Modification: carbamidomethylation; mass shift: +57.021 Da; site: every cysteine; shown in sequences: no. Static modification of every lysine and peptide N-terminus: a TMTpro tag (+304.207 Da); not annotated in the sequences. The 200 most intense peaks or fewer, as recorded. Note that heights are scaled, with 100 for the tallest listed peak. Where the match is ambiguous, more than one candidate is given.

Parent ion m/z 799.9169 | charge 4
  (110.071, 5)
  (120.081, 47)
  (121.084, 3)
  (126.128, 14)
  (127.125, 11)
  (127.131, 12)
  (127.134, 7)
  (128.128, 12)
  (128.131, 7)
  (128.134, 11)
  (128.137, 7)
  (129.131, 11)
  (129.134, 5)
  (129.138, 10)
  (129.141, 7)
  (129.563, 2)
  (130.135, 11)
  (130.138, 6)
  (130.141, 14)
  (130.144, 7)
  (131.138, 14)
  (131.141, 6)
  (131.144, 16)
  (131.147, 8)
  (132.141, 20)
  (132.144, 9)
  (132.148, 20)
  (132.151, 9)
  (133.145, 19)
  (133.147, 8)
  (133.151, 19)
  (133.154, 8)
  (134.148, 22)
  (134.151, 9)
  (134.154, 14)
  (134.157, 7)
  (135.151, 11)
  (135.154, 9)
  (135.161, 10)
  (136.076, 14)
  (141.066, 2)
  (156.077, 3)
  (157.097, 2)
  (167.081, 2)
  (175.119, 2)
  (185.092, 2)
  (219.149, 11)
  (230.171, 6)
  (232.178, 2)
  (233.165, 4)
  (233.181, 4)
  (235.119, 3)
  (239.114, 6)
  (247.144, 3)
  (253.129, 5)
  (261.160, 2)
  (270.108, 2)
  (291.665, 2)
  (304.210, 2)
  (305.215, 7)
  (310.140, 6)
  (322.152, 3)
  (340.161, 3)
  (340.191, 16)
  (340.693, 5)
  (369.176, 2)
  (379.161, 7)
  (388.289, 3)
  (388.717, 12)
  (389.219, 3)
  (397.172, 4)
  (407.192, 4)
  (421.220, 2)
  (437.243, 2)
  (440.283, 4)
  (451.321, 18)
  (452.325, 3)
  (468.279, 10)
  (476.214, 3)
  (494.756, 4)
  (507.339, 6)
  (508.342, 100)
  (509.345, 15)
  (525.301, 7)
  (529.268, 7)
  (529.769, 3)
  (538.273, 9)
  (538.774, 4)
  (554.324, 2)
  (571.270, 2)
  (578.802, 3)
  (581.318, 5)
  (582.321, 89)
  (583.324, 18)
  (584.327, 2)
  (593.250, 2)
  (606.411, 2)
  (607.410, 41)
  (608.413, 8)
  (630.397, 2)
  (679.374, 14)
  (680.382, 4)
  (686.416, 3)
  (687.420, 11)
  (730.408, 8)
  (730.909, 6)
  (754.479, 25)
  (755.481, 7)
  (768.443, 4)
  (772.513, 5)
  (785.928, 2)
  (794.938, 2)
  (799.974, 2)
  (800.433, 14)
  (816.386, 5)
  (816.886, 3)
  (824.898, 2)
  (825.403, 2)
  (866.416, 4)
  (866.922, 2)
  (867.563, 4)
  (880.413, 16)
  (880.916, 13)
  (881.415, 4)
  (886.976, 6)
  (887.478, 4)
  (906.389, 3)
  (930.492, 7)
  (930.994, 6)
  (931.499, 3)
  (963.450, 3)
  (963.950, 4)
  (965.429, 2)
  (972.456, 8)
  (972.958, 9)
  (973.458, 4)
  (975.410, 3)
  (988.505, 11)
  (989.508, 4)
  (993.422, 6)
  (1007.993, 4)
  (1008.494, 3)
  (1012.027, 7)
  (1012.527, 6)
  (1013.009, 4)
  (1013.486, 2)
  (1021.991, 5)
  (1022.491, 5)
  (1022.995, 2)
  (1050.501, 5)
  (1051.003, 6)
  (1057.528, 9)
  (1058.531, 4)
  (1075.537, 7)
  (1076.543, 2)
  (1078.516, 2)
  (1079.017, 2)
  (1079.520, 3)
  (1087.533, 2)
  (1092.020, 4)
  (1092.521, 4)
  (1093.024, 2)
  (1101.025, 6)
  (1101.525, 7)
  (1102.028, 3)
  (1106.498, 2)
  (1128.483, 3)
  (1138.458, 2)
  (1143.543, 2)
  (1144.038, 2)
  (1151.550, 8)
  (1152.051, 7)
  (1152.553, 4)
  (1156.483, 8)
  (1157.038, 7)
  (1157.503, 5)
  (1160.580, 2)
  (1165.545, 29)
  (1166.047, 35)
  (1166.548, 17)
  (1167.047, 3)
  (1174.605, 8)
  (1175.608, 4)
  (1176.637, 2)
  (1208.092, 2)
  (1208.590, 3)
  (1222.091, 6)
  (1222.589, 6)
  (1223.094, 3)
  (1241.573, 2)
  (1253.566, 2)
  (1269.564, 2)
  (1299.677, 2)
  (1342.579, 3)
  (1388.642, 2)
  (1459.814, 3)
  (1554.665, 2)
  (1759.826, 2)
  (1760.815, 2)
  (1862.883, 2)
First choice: YGGPPPDSVYSGQQPSVGTEIFVGK, carrying a sodium ion in place of a proton (+21.982 Da) at an undetermined site [strong, 90%]
Protein: Heterogeneous nuclear ribonucleoprotein Q (SYNCRIP, O60506)
Organism: Homo sapiens
Precursor neutral mass: 3195.638 Da
Assignments: 508.342 [y2] | 582.321 [b3] | 120.081 [immonium F] | 607.410 [y3] | 754.479 [y4] | 134.148 [tag reporter] | 132.141 [tag reporter] | 132.148 [tag reporter] | 133.145 [tag reporter] | 133.151 [tag reporter] | 451.321 [y1] | 583.324 [b3 M+1] | 131.144 [tag reporter] | 509.345 [y2 M+1] | 679.374 [b4] | 136.076 [immonium Y] | 126.128 [tag reporter] | 130.141 [tag reporter] | 131.138 [tag reporter] | 134.154 [tag reporter] | 127.131 [tag reporter] | 128.128 [tag reporter] | 130.135 [tag reporter] | 988.505 [b7] | 135.151 [tag reporter] | 128.134 [tag reporter] | 127.125 [tag reporter] | 219.149 [internal FV-CO] | 129.131 [tag reporter] | 135.161 [tag reporter] | 129.138 [tag reporter] | 468.279 [b1] | 134.151 [tag reporter] | 132.144 [tag reporter] | 132.151 [tag reporter] | 135.154 [tag reporter] | 1057.528 [b8-H2O] | 133.147 [tag reporter] | 133.154 [tag reporter] | 1174.605 [b9] | 608.413 [y3 M+1] | 730.408 [y11++] | 131.147 [tag reporter] | 930.492 [y15++] | 134.157 [tag reporter] | 755.481 [y4 M+1] | 129.141 [tag reporter] | 130.144 [tag reporter] | 1075.537 [b8] | 127.134 [tag reporter] | 525.301 [b2] | 128.137 [tag reporter] | 305.215 [intact tag] | 1012.027 [y16++] | 128.131 [tag reporter] | 310.140 [internal PPD] | 131.141 [tag reporter] | 730.909 [y11++ M+1] | 930.994 [y15++ M+1] | 130.138 [tag reporter] | 1012.527 [y16++ M+1] | 886.976 [y14++] | 129.134 [tag reporter] | 867.563 [y5] | 887.478 [y14++ M+1] | 407.192 [internal PPPD] | 233.165 [internal IF-CO] | 989.508 [b7 M+1] | 680.382 [b4 M+1] | 397.172 [internal PPDS] | 1058.531 [b8-H2O M+1] | 440.283 [a1] | 1175.608 [b9 M+1] | 121.084 [immonium F M+1] | 452.325 [y1 M+1] | 247.144 [internal FV] | 931.499 [y15++ M+2] | 1459.814 [y11] | 1076.543 [b8 M+1] | 593.250 [internal PSVGTE(+21.98)] | 304.210 [y3++] | 785.928 [y12-NH3++] | 584.327 [b3 M+2] | 554.324 [a3] | 167.081 [internal PS-H2O] | 157.097 [internal VG] | 261.160 [internal IF] | 185.092 [internal PS]

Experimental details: The sample was taken from Homo sapiens. The sample: material: cells. Digestion: trypsin. Method used for fragmentation: HCD.